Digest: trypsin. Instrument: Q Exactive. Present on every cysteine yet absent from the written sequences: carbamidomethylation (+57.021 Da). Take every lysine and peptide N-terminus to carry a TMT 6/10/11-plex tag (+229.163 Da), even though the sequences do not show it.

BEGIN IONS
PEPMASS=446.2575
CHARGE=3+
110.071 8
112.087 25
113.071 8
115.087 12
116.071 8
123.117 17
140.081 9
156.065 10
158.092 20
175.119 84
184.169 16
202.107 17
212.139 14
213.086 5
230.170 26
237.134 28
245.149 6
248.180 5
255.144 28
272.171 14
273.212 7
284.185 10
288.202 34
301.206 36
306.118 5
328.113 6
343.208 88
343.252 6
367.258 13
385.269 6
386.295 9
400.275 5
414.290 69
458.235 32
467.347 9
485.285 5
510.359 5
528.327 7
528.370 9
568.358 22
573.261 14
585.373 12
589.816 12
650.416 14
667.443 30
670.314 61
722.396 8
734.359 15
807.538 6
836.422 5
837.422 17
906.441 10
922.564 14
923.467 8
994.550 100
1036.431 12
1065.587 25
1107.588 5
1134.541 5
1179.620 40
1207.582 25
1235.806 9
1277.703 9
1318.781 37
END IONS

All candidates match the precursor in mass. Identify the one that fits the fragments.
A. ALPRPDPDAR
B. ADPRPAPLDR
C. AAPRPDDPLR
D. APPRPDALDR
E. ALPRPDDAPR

E
Ion types: b and y; matched: 8 for A, 2 for B, 3 for C, 2 for D and 12 for E.

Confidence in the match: 0.99
Peak identities: 994.550 [b7+], 343.208 [y3+], 175.119 [y1+], 414.290 [b2+], 670.314 [y6+], 301.206 [b1+], 458.235 [y4+], 667.443 [b4+], 255.144 [y2-NH3+], 230.170 [tag ion], 1065.587 [b8+], 112.087 [imm. R-NH3], 158.092 [y1-NH3+], 650.416 [b4-NH3+], 272.171 [y2+], 573.261 [y5+], 906.441 [y8-NH3+], 386.295 [a2+], 923.467 [y8+], 273.212 [a1+], 328.113 [internal-PDD], 213.086 [internal-PD]